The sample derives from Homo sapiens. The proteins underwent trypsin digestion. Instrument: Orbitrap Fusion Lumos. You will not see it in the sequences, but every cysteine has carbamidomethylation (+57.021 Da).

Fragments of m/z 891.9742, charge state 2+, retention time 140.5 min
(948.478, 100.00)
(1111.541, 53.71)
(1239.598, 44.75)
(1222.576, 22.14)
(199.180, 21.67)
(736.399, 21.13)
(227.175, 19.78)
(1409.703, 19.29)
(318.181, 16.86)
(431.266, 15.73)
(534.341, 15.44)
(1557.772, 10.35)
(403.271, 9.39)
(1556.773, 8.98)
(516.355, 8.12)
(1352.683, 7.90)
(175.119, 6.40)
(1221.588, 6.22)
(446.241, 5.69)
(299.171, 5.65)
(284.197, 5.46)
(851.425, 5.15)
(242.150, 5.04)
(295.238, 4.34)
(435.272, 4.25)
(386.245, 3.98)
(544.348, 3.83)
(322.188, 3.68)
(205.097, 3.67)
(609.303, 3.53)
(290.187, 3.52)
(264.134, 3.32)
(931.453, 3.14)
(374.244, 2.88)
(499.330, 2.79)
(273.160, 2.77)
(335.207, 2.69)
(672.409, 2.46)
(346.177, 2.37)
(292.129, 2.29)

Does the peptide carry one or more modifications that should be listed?
Negative.

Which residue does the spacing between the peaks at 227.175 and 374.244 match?
Here the gap is 147.069, a match for phenylalanine (F) with its residue mass of 147.068.

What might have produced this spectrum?
LLFGIQYPDSDVLFR
Assignment confidence: very high
Next best: nothing close

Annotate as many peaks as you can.
175.119 [y1], 199.180 [a2], 205.097 [internal-FG], 227.175 [b2], 242.150 [internal-IQ], 264.134 [internal-QY-CO], 292.129 [internal-QY], 299.171 [internal-GIQ], 318.181 [internal-LFG], 322.188 [y2], 374.244 [b3], 403.271 [a4], 431.266 [b4], 435.272 [y3], 446.241 [internal-FGIQ], 516.355 [a5], 534.341 [y4], 544.348 [b5], 672.409 [b6], 736.399 [y6], 851.425 [y7], 931.453 [y8-NH3], 948.478 [y8], 1111.541 [y9], 1221.588 [y10-H2O], 1222.576 [y10-NH3], 1239.598 [y10], 1352.683 [y11], 1409.703 [y12], 1556.773 [y13], 1557.772 [y13 iso1]

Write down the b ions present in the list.
b2, b3, b4, b5 and b6.

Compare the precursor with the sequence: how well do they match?
With a calculated m/z of 891.9749, the error comes to -0.8 ppm.

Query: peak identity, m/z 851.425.
Peak m/z 851.425 -> y7: the last 7 residues (DSDVLFR), charge 1+.